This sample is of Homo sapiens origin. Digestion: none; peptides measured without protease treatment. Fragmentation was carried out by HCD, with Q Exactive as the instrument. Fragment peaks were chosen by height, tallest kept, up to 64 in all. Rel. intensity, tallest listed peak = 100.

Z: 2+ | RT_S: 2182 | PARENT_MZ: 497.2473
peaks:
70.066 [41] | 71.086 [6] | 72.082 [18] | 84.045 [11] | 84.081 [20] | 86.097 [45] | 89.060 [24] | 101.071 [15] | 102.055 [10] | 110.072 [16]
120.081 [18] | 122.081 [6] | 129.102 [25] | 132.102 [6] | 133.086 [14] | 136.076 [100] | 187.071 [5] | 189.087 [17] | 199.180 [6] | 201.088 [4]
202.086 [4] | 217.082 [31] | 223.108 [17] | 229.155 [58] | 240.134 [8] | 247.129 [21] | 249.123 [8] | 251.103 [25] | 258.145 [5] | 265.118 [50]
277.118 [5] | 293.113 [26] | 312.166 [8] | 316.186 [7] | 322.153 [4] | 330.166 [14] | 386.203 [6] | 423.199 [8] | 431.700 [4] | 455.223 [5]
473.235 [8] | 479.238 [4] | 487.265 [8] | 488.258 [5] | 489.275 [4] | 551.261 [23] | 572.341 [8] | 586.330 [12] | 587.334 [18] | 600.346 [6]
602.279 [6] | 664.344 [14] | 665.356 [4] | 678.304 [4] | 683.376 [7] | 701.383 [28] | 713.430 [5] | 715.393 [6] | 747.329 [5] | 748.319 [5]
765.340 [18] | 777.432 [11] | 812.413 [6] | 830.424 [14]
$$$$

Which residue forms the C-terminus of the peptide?
Leucine or isoleucine, L/I.

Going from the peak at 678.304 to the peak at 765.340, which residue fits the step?
The separation is 87.036, consistent with serine (S) at residue mass 87.032.

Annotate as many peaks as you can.
* 132.102 = y_1
* 229.155 = y_2
* 316.186 = y_3
* 572.341 = y_5
* 701.383 = y_6
* 830.424 = y_7
* 293.113 = b_2
* 678.304 = b_5
* 765.340 = b_6
* 431.700 = b_7++
* 683.376 = y_6-H2O
* 812.413 = y_7-H2O
* 747.329 = b_6-H2O
* 748.319 = b_6-NH3
* 265.118 = a_2
* 240.134 = int(EK-H2O)
* 258.145 = int(EK)
* 386.203 = int(EKQ)
* 473.235 = int(EKQS)
* 70.066 = immonium P
* 84.045 = immonium E-H2O
* 84.081 = immonium K-NH3
* 86.097 = immonium L/I
* 101.071 = immonium Q
* 102.055 = immonium E
* 136.076 = immonium Y

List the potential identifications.
* YEEKQSPL (confident, 99%)